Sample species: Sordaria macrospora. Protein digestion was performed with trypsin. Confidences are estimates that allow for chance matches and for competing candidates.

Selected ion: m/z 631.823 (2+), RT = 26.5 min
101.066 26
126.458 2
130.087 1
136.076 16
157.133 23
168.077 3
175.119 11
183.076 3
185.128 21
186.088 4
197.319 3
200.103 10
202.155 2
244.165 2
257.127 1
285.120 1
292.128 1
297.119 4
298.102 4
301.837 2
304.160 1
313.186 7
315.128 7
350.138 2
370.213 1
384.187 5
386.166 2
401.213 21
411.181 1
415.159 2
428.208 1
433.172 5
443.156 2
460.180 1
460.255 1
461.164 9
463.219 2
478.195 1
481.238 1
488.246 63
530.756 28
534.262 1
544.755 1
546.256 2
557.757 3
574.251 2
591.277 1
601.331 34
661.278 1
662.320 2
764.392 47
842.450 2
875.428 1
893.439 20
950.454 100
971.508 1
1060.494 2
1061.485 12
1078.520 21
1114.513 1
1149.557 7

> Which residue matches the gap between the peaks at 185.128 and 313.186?
The observed gap, 128.058, agrees with the residue mass of glutamine (Q), 128.059.

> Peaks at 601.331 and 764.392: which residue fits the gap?
A gap of 163.061 fits tyrosine (Y), residue mass 163.063.

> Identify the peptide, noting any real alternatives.
LAQGEYISPER (prob. 99%)

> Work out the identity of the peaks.
136.08: immonium Y | 157.13: a2 | 175.12: y1 | 185.13: b2 | 186.09: internal-QG | 200.10: internal-AQ | 297.12: internal-QGE-H2O | 304.16: y2 | 313.19: b3 | 315.13: internal-QGE | 350.14: internal-GEY | 370.21: b4 | 384.19: y3-NH3 | 386.17: internal-AQGE | 401.21: y3 | 463.22: internal-GEYI | 478.20: internal-QGEY | 481.24: b5-H2O | 488.25: y4 | 530.76: y9-H2O++ | 601.33: y5 | 662.32: b6 | 764.39: y6 | 875.43: y7-H2O | 893.44: y7 | 950.45: y8 | 1060.49: y9-H2O | 1061.49: y9-NH3 | 1078.52: y9 | 1149.56: y10